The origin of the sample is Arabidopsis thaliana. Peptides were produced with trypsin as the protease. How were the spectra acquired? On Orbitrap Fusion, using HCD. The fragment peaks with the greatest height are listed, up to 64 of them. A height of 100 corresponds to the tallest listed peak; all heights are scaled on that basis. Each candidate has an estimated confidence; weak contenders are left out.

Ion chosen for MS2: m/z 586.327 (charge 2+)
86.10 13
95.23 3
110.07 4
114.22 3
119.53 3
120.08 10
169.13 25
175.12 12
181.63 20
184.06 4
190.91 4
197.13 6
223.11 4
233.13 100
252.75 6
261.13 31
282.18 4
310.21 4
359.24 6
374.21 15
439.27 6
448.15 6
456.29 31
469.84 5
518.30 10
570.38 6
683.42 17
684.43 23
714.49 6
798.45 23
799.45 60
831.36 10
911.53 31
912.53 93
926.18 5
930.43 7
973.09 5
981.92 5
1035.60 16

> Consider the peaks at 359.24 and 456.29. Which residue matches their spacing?
The distance between the peaks is 97.05, which fits the residue mass of proline (P), 97.05.

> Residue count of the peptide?
10 amino acid residues.

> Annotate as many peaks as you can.
mz,ion
86.10,imm(L/I)
175.12,y1
197.13,b2-CH4SO
233.13,a2
261.13,b2
282.18,int LPA
310.21,b3-CH4SO
359.24,y3
374.21,b3
439.27,y4-NH3
456.29,y4
683.42,y6
798.45,y7
911.53,y8

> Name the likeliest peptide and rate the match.
M(ox)ILDNLPALR
Confidence: very high

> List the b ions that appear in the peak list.
b2 and b3.

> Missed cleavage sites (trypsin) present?
No.

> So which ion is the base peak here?
The ion a2 accounts for m/z 233.13: the first 2 residues (MI), charge 1+, minus CO.